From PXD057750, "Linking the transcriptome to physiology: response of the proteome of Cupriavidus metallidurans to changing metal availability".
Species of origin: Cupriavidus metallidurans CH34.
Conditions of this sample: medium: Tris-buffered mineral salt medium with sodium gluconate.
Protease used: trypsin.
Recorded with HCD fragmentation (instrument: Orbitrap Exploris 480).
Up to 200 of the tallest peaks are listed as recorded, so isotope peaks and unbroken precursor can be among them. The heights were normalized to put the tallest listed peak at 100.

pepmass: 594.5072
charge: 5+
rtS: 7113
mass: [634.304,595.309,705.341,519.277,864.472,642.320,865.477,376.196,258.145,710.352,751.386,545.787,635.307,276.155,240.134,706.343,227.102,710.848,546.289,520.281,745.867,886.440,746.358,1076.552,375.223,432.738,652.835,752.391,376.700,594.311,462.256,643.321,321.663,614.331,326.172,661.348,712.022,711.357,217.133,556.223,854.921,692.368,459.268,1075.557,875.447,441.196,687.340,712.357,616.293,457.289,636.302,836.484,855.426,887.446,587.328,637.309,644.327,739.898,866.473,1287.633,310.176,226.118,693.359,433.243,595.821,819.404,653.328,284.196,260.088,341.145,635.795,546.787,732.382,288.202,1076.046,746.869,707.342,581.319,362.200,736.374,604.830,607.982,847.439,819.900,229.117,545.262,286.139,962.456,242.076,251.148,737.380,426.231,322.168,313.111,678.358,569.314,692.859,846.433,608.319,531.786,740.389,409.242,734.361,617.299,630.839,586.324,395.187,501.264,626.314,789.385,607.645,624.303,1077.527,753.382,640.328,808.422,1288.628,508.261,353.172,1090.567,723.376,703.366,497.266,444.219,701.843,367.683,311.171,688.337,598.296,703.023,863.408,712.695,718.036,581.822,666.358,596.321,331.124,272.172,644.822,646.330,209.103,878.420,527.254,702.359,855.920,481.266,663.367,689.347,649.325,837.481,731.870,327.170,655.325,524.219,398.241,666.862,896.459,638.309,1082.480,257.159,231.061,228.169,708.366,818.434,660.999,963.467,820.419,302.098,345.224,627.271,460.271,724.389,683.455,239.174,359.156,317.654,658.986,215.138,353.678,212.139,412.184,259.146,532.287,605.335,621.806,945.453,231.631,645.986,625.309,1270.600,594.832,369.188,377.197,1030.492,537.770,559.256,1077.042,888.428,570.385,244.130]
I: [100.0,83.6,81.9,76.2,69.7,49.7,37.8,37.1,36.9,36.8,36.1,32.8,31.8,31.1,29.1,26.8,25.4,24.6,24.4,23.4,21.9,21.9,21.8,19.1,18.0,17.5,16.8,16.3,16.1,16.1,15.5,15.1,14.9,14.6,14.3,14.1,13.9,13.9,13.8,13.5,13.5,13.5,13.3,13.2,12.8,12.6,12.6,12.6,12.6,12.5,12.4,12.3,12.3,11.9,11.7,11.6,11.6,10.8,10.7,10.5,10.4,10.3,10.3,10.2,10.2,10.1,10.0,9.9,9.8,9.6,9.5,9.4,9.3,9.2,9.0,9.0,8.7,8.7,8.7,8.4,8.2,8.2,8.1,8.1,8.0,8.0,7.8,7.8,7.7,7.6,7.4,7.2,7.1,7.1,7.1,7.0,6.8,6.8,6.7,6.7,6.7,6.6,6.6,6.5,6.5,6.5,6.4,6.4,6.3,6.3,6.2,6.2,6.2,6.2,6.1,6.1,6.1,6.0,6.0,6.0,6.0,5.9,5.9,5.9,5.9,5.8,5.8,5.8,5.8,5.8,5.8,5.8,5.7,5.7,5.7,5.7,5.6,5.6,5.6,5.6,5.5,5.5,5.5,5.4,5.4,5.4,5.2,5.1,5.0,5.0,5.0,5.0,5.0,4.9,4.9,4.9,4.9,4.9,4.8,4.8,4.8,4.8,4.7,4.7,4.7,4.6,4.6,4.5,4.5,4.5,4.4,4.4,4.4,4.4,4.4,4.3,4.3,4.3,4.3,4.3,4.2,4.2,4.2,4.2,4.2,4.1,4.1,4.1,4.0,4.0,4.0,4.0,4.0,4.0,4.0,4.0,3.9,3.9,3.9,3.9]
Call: KVEWAHLPEVDDAFAK(+57.02)SLGIADGSVEK
Reliability: good
Other contenders: none in contention
Modifications: carbamidomethylation on K16; Theoretical neutral mass: 2967.4978 Da; Precursor mass error: +0.6 ppm; Bond coverage: 21 of 26; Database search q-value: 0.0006
Peak annotations: 276.155 y2 | 375.223 y3 | 462.256 y4 | 231.631 y4^2 | 519.277 y5 | 634.304 y6 | 317.654 y6^2 | 705.341 y7 | 353.172 y7^2 | 818.434 y8 | 875.447 y9 | 1075.557 y11 | 630.839 y12^2 | 666.358 y13^2 | 739.898 y14^2 | 702.359 y20^3 | 228.169 b2 | 614.331 b5 | 751.386 b6 | 376.196 b6^2 | 864.472 b7 | 432.738 b7^2 | 481.266 b8^2 | 1090.567 b9 | 545.787 b9^2 | 652.835 b11^2 | 710.352 b12^2 | 745.867 b13^2 | 819.404 b14^2 | 854.921 b15^2 | 660.999 b17^3 | 258.145 y2-H2O | 501.264 y5-H2O | 616.293 y6-H2O | 734.361 b6-NH3 | 367.683 b6-NH3^2 | 847.439 b7-NH3 | 586.324 b10-H2O^2 | 1287.633 b11-NH3 | 701.843 b12-NH3^2 | 209.103 AH internal | 226.118 GSV-H2O internal | 227.102 PE internal | 229.117 VE internal | 231.061 DD internal | 242.076 DGS-H2O internal | 244.130 GSV internal | 251.148 HL internal | 257.159 AK(+57.02) internal | 260.088 DGS internal | 284.196 LGI internal | 302.098 DDA internal | 326.172 PEV internal | 331.124 ADGS internal | 359.156 DGSV internal | 441.196 PEVD internal | 556.223 PEVDD internal | 259.146 y2-H2O M+1 | 376.700 b6^2 M+1 | 433.243 b7^2 M+1 | 520.281 y5 M+1 | 546.289 b9^2 M+1 | 546.787 b9^2 M+2 | 617.299 y6-H2O M+1 | 635.307 y6 M+1 | 666.862 y13^2 M+1 | 706.343 y7 M+1 | 707.342 y7 M+2 | 710.848 b12^2 M+1 | 711.357 b12^2 M+2 | 752.391 b6 M+1 | 819.900 b14^2 M+1 | 855.426 b15^2 M+1 | 855.920 b15^2 M+2 | 865.477 b7 M+1 | 866.473 b7 M+2 | 1288.628 b11-NH3 M+1